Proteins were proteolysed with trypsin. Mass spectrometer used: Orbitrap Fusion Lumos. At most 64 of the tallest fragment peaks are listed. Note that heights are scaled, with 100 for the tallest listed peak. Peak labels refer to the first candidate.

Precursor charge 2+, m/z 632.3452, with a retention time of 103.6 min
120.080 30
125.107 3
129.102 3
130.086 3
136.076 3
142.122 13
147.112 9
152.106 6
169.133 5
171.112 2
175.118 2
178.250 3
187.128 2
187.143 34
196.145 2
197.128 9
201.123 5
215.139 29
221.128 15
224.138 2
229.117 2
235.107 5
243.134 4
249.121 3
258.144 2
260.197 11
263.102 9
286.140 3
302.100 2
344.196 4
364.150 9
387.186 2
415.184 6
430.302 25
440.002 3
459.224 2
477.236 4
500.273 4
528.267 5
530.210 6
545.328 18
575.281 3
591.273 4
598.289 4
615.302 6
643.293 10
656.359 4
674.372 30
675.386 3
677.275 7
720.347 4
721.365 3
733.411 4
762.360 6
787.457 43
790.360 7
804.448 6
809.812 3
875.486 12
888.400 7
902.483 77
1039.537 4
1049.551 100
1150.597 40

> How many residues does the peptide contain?
The peptide has 11 residues.

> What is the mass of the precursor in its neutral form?
1262.676 Da, which is the difference m/z − 1.00728 multiplied by 2.

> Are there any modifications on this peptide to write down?
Nope.

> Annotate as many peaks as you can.
147.112 = y1 +K, 260.197 = y2 +I, 430.302 = y4 +GI, 545.328 = y5 +D, 674.372 = y6 +E, 787.457 = y7 +I, 902.483 = y8 +D, 1049.551 = y9 +F, 1150.597 = y10 +T, 215.139 = b2 +LT, 477.236 = b4 +FD, 129.102 = y1-H2O, 130.086 = y1-NH3, 656.359 = y6-H2O, 197.128 = b2-H2O, 344.196 = b3-H2O, 459.224 = b4-H2O, 187.143 = a2, 171.112 = int GI, 201.123 = int DI-CO, 221.128 = int TF-CO, 229.117 = int DI, 235.107 = int FD-CO, 243.134 = int IE, 249.121 = int TF, 263.102 = int FD, 286.140 = int DGI, 302.100 = int EDG, 364.150 = int TFD, 415.184 = int IEDG, 120.080 = immonium F

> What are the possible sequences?
LTFDIEDGIIK (almost certain)

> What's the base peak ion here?
Assignment for m/z 1049.551: y9, i.e. the last 9 residues (FDIEDGIIK), charge 1+.

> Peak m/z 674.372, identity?
The peak at m/z 674.372 belongs to y6, i.e. the last 6 residues (EDGIIK), charge 1+.